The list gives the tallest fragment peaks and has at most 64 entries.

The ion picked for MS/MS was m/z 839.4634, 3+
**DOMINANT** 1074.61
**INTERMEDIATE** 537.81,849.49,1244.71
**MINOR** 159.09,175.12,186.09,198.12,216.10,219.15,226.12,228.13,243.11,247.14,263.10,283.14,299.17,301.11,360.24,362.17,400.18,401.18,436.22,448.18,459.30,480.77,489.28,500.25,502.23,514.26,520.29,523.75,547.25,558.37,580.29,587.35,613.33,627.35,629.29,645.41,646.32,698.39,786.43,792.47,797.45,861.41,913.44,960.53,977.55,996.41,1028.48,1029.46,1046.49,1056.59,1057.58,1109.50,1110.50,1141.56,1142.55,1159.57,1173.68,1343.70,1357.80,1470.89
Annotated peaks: 175.12 -> y1 +R, 360.24 -> y2 +K[+57.0215], 459.30 -> y3 +V, 558.37 -> y4 +V, 645.41 -> y5 +S, 792.47 -> y6 +F, 849.49 -> y7 +G, 977.55 -> y8 +Q, 489.28 -> y8 2+, 1074.61 -> y9 +P, 537.81 -> y9 2+, 1173.68 -> y10 +V, 587.35 -> y10 2+, 1244.71 -> y11 +A, 1357.80 -> y12 +I, 1470.89 -> y13 +L, 247.14 -> b2 +VF, 362.17 -> b3 +D, 547.25 -> b5 +GQ, 646.32 -> b6 +V, 861.41 -> b8 +SQ, 1046.49 -> b10 +GQ, 1159.57 -> b11 +L, 1343.70 -> b13 +IA, 960.53 -> y8-NH3, 480.77 -> y8-NH3 2+, 1056.59 -> y9-H2O, 1057.58 -> y9-NH3, 401.18 -> b4-H2O, 629.29 -> b6-NH3, 1028.48 -> b10-H2O, 1029.46 -> b10-NH3, 1141.56 -> b11-H2O, 1142.55 -> b11-NH3, 219.15 -> a2, 186.09 -> internal GQ, 198.12 -> internal PQ-CO, 216.10 -> internal SQ, 226.12 -> internal PQ, 228.13 -> internal QV, 263.10 -> internal FD, 283.14 -> internal PQG, 299.17 -> internal GQL, 301.11 -> internal DGQ, 400.18 -> internal DGQV, 448.18 -> internal FDGQ
First choice: VFDGQVSQGQLIAVPQGFSVVK[+57.0215]R, 0.90
Modified residues: carbamidomethylation on K22
Formula: C113H182N32O33
Bonds covered: 18 of 22
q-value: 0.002
Residues whose order the peaks leave open: V1-F2, G4-Q5, S7-Q8, G9-Q10

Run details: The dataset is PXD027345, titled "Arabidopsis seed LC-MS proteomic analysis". The sample is from Arabidopsis thaliana. Conditions of this sample: strain: Columbia-0; material: germinating seeds; genotype: wild type; extract: total protein, chloroform/methanol precipitation, tryptic digest. The peptides result from digestion with trypsin. Fragmentation was carried out by HCD, with Q Exactive HF as the instrument.